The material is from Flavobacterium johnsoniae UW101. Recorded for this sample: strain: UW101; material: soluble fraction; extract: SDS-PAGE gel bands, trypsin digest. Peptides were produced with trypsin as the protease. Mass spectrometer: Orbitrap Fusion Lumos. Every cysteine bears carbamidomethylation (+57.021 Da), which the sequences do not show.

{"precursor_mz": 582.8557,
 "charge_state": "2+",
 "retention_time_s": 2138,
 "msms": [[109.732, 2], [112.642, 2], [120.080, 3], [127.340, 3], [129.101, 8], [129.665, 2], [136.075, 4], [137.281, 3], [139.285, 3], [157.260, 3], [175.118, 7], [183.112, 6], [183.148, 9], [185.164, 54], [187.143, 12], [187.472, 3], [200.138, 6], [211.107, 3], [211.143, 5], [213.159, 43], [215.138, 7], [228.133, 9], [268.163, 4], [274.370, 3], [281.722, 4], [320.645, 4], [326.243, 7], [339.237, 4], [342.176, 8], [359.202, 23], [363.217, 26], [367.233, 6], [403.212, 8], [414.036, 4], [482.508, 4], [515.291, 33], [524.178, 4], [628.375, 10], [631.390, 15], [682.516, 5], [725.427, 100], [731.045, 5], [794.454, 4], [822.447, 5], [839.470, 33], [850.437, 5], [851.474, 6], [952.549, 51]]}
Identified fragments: y1+ = 175.118, internal PL-CO = 183.148, a2+ = 185.164, internal LN-CO = 200.138, internal PL = 211.143, b2+ = 213.159, internal LN = 228.133, internal PLG = 268.163, b3+ = 326.243, y3-NH3+ = 342.176, y3+ = 359.202, y7++ = 363.217, internal PLGV = 367.233, y5+ = 515.291, y6+ = 628.375, y7+ = 725.427, y8-NH3+ = 822.447, y8+ = 839.470, y9+ = 952.549
Sequences that fit:
1. IVLNPLGVPSR, confident, 99%
Modifications: none; Theoretical neutral mass: 1163.7026 Da; Precursor mass error: -5.0 ppm; Backbone bonds with an ion: 7 of 10; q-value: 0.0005; Observed mass: 1163.697 Da; Cleavage: one end was not made by the enzyme